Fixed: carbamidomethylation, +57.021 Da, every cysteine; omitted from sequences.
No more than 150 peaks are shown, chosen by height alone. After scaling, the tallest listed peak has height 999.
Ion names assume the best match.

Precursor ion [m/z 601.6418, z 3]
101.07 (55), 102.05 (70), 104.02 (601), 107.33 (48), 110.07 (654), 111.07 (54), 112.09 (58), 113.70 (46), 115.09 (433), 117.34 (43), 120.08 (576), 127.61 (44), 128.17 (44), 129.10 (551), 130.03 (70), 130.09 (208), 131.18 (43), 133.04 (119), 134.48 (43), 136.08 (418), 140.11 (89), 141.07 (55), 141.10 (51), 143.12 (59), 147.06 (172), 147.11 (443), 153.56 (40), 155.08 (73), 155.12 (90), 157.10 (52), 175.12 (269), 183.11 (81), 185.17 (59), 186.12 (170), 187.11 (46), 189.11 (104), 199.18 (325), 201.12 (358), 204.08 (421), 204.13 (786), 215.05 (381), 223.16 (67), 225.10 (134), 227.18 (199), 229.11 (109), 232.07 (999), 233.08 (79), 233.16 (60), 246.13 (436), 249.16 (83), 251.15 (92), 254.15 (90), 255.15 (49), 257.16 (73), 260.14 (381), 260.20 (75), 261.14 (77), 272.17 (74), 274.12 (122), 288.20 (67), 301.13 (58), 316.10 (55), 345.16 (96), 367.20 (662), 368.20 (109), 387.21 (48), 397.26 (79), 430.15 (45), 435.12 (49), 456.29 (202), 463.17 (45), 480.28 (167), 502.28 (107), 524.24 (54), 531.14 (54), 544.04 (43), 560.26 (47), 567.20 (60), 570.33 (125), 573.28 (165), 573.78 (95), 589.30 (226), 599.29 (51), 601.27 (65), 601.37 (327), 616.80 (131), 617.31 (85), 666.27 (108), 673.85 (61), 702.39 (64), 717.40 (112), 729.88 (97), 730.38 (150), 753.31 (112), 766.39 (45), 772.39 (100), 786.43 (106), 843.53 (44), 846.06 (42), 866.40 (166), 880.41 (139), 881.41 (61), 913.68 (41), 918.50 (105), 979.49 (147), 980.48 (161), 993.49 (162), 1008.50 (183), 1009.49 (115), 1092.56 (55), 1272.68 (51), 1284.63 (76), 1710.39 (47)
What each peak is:
- y1, 147.11
- y2, 204.13
- y3, 367.20
- y4, 480.28
- y9, 1008.50
- y10²⁺, 573.28
- y11²⁺, 616.80
- y13²⁺, 729.88
- y14²⁺, 786.43
- b2, 232.07
- b3, 345.16
- y1-H2O, 129.10
- y1-NH3, 130.09
- y2-H2O, 186.12
- y2-NH3, 187.11
- a2, 204.08
- immonium E, 102.05
- immonium H, 110.07
- immonium C(cam), 133.04
- immonium Y, 136.08
- immonium H M+1, 111.07
- b2 M+1, 233.08
- y3 M+1, 368.20
- y10²⁺ M+1, 573.78
- y11²⁺ M+1, 617.31
- y13²⁺ M+1, 730.38
- y9 M+1, 1009.49
Best hit: ACILLSHGEENVIYGK (0.99)
Formula: C79H127N21O25S; Precursor error: +0.2 ppm; Bond coverage: 9 of 15; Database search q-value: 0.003

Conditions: The sample is from Homo sapiens. Protease used: trypsin. Spectra were recorded on LTQ Orbitrap Velos using HCD fragmentation.